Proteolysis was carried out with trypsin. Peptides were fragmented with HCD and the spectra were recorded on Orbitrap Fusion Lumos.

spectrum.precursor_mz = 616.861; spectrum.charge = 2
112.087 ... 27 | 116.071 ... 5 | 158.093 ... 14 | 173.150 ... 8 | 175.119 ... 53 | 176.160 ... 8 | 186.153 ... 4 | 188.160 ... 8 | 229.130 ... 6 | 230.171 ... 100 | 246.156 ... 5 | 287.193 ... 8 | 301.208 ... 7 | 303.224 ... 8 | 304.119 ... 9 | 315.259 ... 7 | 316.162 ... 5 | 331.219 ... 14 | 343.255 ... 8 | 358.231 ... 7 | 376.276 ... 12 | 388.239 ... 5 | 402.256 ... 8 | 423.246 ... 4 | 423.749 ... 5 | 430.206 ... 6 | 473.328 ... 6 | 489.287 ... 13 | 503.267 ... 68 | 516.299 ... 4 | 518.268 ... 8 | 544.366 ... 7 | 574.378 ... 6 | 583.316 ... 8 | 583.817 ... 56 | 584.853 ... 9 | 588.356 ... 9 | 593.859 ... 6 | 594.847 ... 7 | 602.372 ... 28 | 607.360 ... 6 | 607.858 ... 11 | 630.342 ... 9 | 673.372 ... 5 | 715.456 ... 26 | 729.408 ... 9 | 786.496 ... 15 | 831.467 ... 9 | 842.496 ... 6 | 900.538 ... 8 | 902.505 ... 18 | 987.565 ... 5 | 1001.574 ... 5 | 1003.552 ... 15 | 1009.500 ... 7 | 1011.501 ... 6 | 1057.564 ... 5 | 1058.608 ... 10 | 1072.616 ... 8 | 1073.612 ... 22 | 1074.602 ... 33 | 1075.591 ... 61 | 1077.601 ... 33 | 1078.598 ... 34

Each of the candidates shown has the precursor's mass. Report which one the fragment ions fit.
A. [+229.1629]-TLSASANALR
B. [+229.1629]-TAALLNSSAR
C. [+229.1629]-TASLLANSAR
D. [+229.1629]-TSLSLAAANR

Answer: C

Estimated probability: 0.99
Marked peaks: cleaved tag at 230.171, y1 at 175.119, b4 at 602.372, R-NH3 immonium at 112.087, b5 at 715.456, y9 at 902.505, b6 at 786.496, b1 at 331.219, y1-NH3 at 158.093, b3 at 489.287, precursor-H2O^2+ at 607.858, b9 at 1058.608, y8 at 831.467, a1 at 303.224, b2 at 402.256, b7 at 900.538, y5 at 518.268, y2-NH3 at 229.130, y4-NH3 at 430.206, a4 at 574.378, y3-NH3 at 316.162, b8 at 987.565, y2 at 246.156